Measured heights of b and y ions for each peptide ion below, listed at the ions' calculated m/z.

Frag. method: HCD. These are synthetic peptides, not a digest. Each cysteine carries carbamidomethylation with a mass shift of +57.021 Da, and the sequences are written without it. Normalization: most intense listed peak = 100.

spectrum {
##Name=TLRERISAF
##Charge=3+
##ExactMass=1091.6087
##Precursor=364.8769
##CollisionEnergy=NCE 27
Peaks
166.0863 / 70 y1
215.1390 / 3 b2
237.1234 / 3 y2
328.6956 / 9 b5(2+)
371.2401 / 4 b3
385.2376 / 4 b6(2+)
428.7536 / 78 b7(2+)
439.7458 / 6 y7(2+)
464.2722 / 100 b8(2+)
496.2878 / 7 y8(2+)
500.2827 / 1 b4
856.4999 / 4 b7
}

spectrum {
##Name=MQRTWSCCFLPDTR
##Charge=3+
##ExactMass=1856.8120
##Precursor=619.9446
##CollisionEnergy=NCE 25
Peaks
175.1190 / 2 y1
244.6268 / 17 y4(2+)
260.1064 / 3 b2
276.1666 / 45 y2
301.1689 / 5 y5(2+)
352.1709 / 1 b5(2+)
374.7030 / 1 y6(2+)
391.1936 / 3 y3
395.6869 / 3 b6(2+)
416.2075 / 3 b3
454.7184 / 4 y7(2+)
475.7022 / 4 b7(2+)
488.2463 / 100 y4
517.2551 / 3 b4
534.7337 / 5 y8(2+)
555.7175 / 11 b8(2+)
578.2497 / 1 y9(2+)
601.3304 / 33 y5
629.2517 / 10 b9(2+)
671.2894 / 1 y10(2+)
685.7938 / 4 b10(2+)
703.3344 / 7 b5
748.3988 / 27 y6
790.3665 / 9 b6
791.8336 / 1 b12(2+)
799.8638 / 8 y12(2+)
863.8931 / 7 y13(2+)
908.4294 / 15 y7
950.3971 / 8 b7
1068.4601 / 3 y8
1110.4277 / 5 b8
1155.4922 / 2 y9
1257.4962 / 7 b9
1370.5802 / 4 b10
}

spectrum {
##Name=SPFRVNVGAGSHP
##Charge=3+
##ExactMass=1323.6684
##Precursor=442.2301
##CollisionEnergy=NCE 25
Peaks
116.0706 / 33 y1
185.0921 / 25 b2
234.6137 / 6 y5(2+)
244.6344 / 6 b4(2+)
253.1295 / 8 y2
263.1244 / 7 y6(2+)
294.1686 / 4 b5(2+)
312.6586 / 6 y7(2+)
332.1605 / 1 b3
340.1616 / 3 y3
351.1901 / 62 b6(2+)
397.1830 / 39 y4
400.7243 / 22 b7(2+)
419.2143 / 1 y9(2+)
429.2350 / 11 b8(2+)
464.7536 / 3 b9(2+)
468.2201 / 29 y5
488.2616 / 6 b4
493.2643 / 3 b10(2+)
497.2649 / 11 y10(2+)
525.2416 / 88 y6
536.7803 / 1 b11(2+)
570.7991 / 100 y11(2+)
587.3300 / 6 b5
605.3098 / 4 b12(2+)
619.3254 / 22 y12(2+)
624.3100 / 8 y7
701.3729 / 41 b6
738.3529 / 2 y8
800.4413 / 6 b7
837.4213 / 1 y9
857.4628 / 4 b8
928.4999 / 1 b9
985.5214 / 3 b10
1072.5535 / 4 b11
}

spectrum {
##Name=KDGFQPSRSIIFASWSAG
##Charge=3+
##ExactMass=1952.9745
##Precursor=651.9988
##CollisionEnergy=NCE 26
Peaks
147.0764 / 42 y2
234.1084 / 14 y3
244.1292 / 2 b2
558.7935 / 8 b10(2+)
576.2776 / 5 b5
615.3355 / 29 b11(2+)
688.8697 / 34 b12(2+)
724.3882 / 69 b13(2+)
753.8886 / 6 y14(2+)
767.9042 / 100 b14(2+)
860.9439 / 27 b15(2+)
904.4600 / 44 b16(2+)
1116.5796 / 4 b10
1229.6637 / 4 b11
}

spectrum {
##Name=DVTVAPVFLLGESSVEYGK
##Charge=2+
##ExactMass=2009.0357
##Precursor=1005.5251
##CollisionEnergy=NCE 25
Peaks
204.1343 / 25 y2
215.1026 / 25 b2
316.1503 / 66 b3
367.1976 / 26 y3
415.2187 / 88 b4
486.2558 / 100 b5
496.2402 / 23 y4
583.3086 / 8 b6
682.3406 / 13 y6
762.9009 / 35 y14(2+)
769.3727 / 24 y7
798.4194 / 11 y15(2+)
829.4454 / 8 b8
898.4153 / 11 y8
942.5295 / 8 b9
955.4367 / 84 y9
1055.6135 / 5 b10
1068.5208 / 25 y10
1181.6049 / 17 y11
1241.6776 / 9 b12
1328.6732 / 22 y12
1524.7944 / 81 y14
1595.8315 / 14 y15
}

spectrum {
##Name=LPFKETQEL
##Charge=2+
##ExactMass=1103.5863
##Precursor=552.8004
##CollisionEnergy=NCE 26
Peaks
132.1019 / 8 y1
211.1441 / 8 b2
261.1445 / 4 y2
358.2125 / 2 b3
358.7025 / 1 b6(2+)
389.2031 / 1 y3
422.7318 / 3 b7(2+)
447.7320 / 1 y7(2+)
486.3075 / 1 b4
487.2531 / 28 b8(2+)
490.2508 / 1 y4
496.2584 / 100 y8(2+)
615.3501 / 2 b5
619.2933 / 1 y5
716.3978 / 3 b6
747.3883 / 5 y6
844.4564 / 13 b7
894.4567 / 20 y7
973.4989 / 11 b8
991.5095 / 18 y8
}

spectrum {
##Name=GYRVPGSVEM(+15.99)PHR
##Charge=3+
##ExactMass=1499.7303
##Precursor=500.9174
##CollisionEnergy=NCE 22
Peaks
175.1190 / 22 y1
205.1190 / 20 y3(2+)
278.6367 / 24 y4(2+)
343.1580 / 31 y5(2+)
359.1876 / 22 b7(2+)
392.6922 / 16 y6(2+)
408.7218 / 24 b8(2+)
409.2306 / 100 y3
436.2082 / 6 y7(2+)
473.2431 / 60 b9(2+)
476.2616 / 18 b4
513.2453 / 7 y9(2+)
546.7607 / 36 b10(2+)
556.2661 / 43 y4
595.2872 / 6 b11(2+)
630.3358 / 6 b6
663.8166 / 9 b12(2+)
685.3086 / 72 y5
717.3679 / 58 b7
784.3770 / 7 y6
816.4363 / 41 b8
945.4789 / 24 b9
1092.5143 / 6 b10
}

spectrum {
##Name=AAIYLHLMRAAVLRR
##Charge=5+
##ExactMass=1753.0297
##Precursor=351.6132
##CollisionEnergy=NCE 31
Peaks
143.0815 / 9 b2
175.1190 / 59 y1
307.7085 / 2 y5(2+)
362.5623 / 8 y9(3+)
408.2486 / 100 y10(3+)
444.3041 / 3 y3
445.9433 / 50 y11(3+)
486.7978 / 11 y8(2+)
500.2978 / 35 y12(3+)
543.3398 / 44 y9(2+)
611.8693 / 31 y10(2+)
}

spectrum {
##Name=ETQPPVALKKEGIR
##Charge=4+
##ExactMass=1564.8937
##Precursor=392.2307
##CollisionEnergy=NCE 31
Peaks
175.1190 / 18 y1
231.0975 / 2 b2
288.2030 / 2 y2
301.6847 / 10 y5(2+)
305.5309 / 2 y8(3+)
338.5537 / 1 y9(3+)
345.2245 / 21 y3
359.1561 / 4 b3
365.7321 / 23 y6(2+)
370.9046 / 41 y10(3+)
403.2556 / 95 y11(3+)
422.2742 / 20 y7(2+)
457.7927 / 77 y8(2+)
474.2671 / 37 y4
507.3269 / 35 y9(2+)
553.2617 / 3 b5
555.8533 / 100 y10(2+)
602.3621 / 45 y5
604.3797 / 12 y11(2+)
730.4570 / 19 y6
843.5411 / 6 y7
914.5782 / 10 y8
1013.6466 / 2 y9
}